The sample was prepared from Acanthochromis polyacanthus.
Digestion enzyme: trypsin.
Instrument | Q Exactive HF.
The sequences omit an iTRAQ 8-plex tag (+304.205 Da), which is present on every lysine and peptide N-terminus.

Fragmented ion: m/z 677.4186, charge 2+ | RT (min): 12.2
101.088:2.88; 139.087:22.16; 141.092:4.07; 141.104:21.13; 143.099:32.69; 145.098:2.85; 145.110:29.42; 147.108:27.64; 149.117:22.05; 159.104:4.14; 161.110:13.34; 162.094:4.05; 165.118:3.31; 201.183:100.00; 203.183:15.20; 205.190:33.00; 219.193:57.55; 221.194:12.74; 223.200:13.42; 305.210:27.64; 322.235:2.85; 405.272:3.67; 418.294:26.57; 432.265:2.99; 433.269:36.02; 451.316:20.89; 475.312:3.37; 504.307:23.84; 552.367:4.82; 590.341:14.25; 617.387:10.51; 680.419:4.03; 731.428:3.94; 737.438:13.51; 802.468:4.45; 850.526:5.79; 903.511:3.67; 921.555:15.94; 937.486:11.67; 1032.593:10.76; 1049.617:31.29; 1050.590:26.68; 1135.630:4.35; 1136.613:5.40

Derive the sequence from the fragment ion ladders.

The precursor, m/z 677.4186 with charge state 2+, has neutral mass 1352.823 Da.

Here is the y series, read from the C-terminus and starting from water plus a proton (19.018):
y1 451.316: +432.298 = K(+304.21)
y2 552.367: +101.051 = T
y ion 680.419: +128.052 = a mass that would fit Q, or A + G
y ion 737.438: +57.019 = G
y ion 850.526: +113.088 = L/I
y ion 921.555: +71.029 = A
What remains between the final y ion and the whole peptide (MH+)? 432.27 = Q with the terminal +304.21

The b series goes from the N-terminus, and its starting value is a proton (1.007):
b1 433.269: +432.262 = Q with the terminal +304.21
b2 504.307: +71.038 = A
b3 617.387: +113.080 = L/I
b ion 731.428: +114.041 = possibly N, or G + G
b ion 802.468: +71.040 = A
b ion 903.511: +101.043 = T
Last b -> MH+ - H2O (whole peptide): 432.31 = K(+304.21)

From b 731.428, y 680.419 and the neutral mass: 57.01 = G

The matching peptide is QALGGATK; 1352.824 Da is its calculated mass. The ladders do not distinguish L from I.

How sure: confident, 99%
Ion assignments: 305.210 = intact tag, 405.272 = a1, 433.269 = b1, 451.316 = y1, 504.307 = b2, 552.367 = y2, 617.387 = b3, 680.419 = y4, 731.428 = b5, 737.438 = y5, 802.468 = b6, 850.526 = y6, 903.511 = b7, 921.555 = y7